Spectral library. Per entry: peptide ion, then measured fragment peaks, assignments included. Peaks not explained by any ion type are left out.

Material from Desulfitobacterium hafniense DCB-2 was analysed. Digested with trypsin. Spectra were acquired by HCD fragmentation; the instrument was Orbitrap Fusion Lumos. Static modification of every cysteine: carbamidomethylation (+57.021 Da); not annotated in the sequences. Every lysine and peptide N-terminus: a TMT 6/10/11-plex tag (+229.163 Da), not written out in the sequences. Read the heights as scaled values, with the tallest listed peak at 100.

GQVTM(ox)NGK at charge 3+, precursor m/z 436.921
101.072	2	imm. Q
230.172	32	tag ion
259.199	2	a1
287.194	20	b1
376.280	18	y1
387.259	27	a2
398.228	2	b2-NH3
415.254	100	b2
433.302	28	y2
486.329	25	a3
514.324	28	b3
530.319	11	y3-NH3
547.346	26	y3
587.377	4	a4
597.361	21	b4-H2O
615.372	9	b4
630.383	7	y4-CH4SO
Match confidence: 99%

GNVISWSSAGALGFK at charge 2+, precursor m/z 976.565
159.093	6	imm. W
230.172	64	tag ion
259.199	5	a1
274.121	3	SW internal
287.195	13	b1
373.244	17	a2
376.280	41	y1
401.239	76	b2
472.314	82	a3
500.309	100	b3
523.350	23	y2
580.372	64	y3
585.399	19	a4
613.394	72	b4
672.432	8	a5
682.416	18	b5-H2O
693.458	36	y4
700.427	56	b5
764.495	14	y5
821.517	34	y6
858.513	21	a6
868.497	13	b6-H2O
886.508	17	b6
892.555	21	y7
945.546	5	a7
955.531	6	b7-H2O
961.571	3	y8-H2O
967.559	5	p-H2O²⁺
973.541	21	b7
979.588	25	y8
1032.579	5	a8
1042.563	11	b8-H2O
1048.610	3	y9-H2O
1060.573	15	b8
1066.621	39	y9
1103.617	4	a9
1113.601	6	b9-H2O
1131.611	11	b9
1188.633	23	b10
1231.676	7	a11
1252.702	16	y10
1259.671	20	b11
1321.723	3	y11-H2O
1339.734	29	y11
1372.756	7	b12
1429.778	5	b13
1452.820	9	y12
Match confidence: 99%

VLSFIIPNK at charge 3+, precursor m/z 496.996
120.082	12	imm. F
184.110	2	PN-CO internal
212.105	3	PN internal
230.172	32	tag ion
285.679	4	y3-NH3²⁺
294.192	24	y3²⁺
301.247	7	a1
329.242	18	b1
376.280	30	y1
414.332	2	a2
442.327	19	b2
473.297	7	y2-NH3
490.324	47	y2
501.364	4	a3
511.350	14	b3-H2O
529.360	59	b3
569.367	2	y3-H2O
570.351	3	y3-NH3
587.377	100	y3
648.435	29	a4
658.419	27	b4-H2O
676.430	89	b4
700.462	4	y4
761.520	11	a5
789.515	41	b5
902.598	3	b6
Match confidence: 99%